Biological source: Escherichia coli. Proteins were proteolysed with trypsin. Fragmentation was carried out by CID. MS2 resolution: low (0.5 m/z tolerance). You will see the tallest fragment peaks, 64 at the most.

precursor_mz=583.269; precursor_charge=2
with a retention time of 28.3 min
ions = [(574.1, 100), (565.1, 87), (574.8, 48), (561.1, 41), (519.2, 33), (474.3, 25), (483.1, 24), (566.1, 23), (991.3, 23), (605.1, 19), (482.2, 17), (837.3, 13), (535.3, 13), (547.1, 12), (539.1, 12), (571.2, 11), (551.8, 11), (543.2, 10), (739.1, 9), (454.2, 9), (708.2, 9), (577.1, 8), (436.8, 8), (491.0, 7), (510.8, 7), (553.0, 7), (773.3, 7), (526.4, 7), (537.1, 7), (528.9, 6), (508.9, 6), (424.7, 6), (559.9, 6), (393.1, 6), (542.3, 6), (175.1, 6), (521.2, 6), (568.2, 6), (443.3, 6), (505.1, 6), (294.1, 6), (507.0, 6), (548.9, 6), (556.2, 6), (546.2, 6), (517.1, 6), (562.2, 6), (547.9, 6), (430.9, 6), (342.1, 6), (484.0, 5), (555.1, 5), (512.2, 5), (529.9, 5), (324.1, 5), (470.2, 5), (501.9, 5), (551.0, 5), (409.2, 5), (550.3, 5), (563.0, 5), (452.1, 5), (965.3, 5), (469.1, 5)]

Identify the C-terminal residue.
R, that is, arginine.

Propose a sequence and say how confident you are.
{"SLQEM(+15.99)PAW(+31.99)R": "probable, 90%"}

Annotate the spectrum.
175.1 is y1 | 393.1 is y2 | 474.3 is y7-18^2 | 483.1 is y7^2 | 543.2 is y4-18 | 561.1 is y4 | 562.2 is y4 M+1 | 574.1 is precursor-18^2 | 605.1 is b5 | 708.2 is y5 | 773.3 is b7 | 837.3 is y6 | 965.3 is y7 | 991.3 is b8

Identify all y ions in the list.
y1, y2, y4, y5, y6 and y7.